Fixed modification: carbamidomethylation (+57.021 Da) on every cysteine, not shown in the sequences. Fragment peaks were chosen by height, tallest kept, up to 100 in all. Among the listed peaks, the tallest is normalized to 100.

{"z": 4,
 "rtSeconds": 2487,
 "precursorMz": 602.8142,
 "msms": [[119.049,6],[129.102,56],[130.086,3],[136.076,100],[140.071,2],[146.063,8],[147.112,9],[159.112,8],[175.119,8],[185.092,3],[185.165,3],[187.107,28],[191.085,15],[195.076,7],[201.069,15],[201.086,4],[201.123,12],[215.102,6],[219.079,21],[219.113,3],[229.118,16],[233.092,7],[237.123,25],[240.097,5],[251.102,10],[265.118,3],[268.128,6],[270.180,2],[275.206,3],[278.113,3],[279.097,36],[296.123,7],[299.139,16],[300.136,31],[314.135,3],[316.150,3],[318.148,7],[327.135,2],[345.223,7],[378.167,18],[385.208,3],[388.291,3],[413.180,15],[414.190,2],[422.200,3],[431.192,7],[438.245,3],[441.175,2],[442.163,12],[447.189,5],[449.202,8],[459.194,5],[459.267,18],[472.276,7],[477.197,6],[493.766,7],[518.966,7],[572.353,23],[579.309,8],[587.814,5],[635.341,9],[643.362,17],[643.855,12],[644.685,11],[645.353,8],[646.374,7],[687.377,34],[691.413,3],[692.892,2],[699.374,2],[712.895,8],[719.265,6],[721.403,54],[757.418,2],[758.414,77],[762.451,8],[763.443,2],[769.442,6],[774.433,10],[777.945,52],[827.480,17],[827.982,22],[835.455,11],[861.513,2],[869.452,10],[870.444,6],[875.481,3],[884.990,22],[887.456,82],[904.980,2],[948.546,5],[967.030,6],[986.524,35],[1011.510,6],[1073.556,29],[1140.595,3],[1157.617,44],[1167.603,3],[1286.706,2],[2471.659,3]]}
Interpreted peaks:
ion	m/z
y1 +R	175.119
y3 +GL	345.223
y4 +N	459.267
y5 +I	572.353
y6 +D	687.377
y7 +A	758.414
y8 +E	887.456
y9 +V	986.524
y9 2+	493.766
y10 +S	1073.556
y8-H2O	869.452
internal-MSV-H2O	300.136
internal-SVE	316.150
internal-MSV	318.148
internal-FET	378.167
internal-MSVE	447.189
Candidate peptides:
1. TKFETEQALRMSVEADINGLR: good, 90%
Chemical formula: C102H170N30O35S
Monoisotopic mass: 2407.2166 Da
Precursor mass error: +4.6 ppm
Cleavages seen: 9 of 20
From protein: Keratin, type I cytoskeletal 19 (KRT19, P08727)
Measured neutral mass: 2407.228 Da
Order not fixed by the main ion series: T1-M11, G19-L20

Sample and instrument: Species sampled: Homo sapiens. Peptides were generated by digestion with trypsin. Fragmentation was done with HCD.